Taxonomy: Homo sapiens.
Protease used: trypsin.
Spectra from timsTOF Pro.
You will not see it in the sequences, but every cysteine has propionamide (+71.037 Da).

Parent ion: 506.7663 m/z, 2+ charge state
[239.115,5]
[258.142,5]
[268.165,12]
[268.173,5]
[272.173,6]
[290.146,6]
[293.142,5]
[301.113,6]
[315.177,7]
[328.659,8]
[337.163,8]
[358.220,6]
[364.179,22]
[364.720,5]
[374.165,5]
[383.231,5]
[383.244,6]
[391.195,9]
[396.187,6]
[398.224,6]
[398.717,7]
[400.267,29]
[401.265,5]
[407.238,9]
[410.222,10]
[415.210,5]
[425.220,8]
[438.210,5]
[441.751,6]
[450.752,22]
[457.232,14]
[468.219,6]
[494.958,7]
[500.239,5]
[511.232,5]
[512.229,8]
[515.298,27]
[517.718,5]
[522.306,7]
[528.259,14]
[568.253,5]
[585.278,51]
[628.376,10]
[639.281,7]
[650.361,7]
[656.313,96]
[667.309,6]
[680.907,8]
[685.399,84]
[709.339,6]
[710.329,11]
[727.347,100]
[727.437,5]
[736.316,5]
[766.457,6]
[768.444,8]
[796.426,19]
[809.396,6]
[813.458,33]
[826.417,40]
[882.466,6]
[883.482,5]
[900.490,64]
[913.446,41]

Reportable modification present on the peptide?
Negative.

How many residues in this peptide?
Peptide length = 10 residues.

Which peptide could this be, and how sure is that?
VSVAAGHTDR
Conf.: 99%

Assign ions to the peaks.
internal HT 239.115 | b3-H2O 268.165 | y2 290.146 | y5 2+ 293.142 | y6 2+ 328.659 | internal AAGH 337.163 | y7 2+ 364.179 | y3-NH3 374.165 | y3 391.195 | y9 2+ 457.232 | y4-NH3 511.232 | y4 528.259 | y5-NH3 568.253 | y5 585.278 | y6-NH3 639.281 | y6 656.313 | y7-H2O 709.339 | y7-NH3 710.329 | y7 727.347 | y8-NH3 809.396 | y8 826.417 | y9 913.446

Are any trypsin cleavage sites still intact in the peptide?
None were missed.

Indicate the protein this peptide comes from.
GRIP1-associated protein 1 (GRIPAP1, Q4V328), residues 761 to 770.

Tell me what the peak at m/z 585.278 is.
The ion observed at m/z 585.278 is y5. It represents the last 5 residues (GHTDR), charge 1+.

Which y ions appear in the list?
y2, y3, y4, y5, y6, y7, y8 and y9.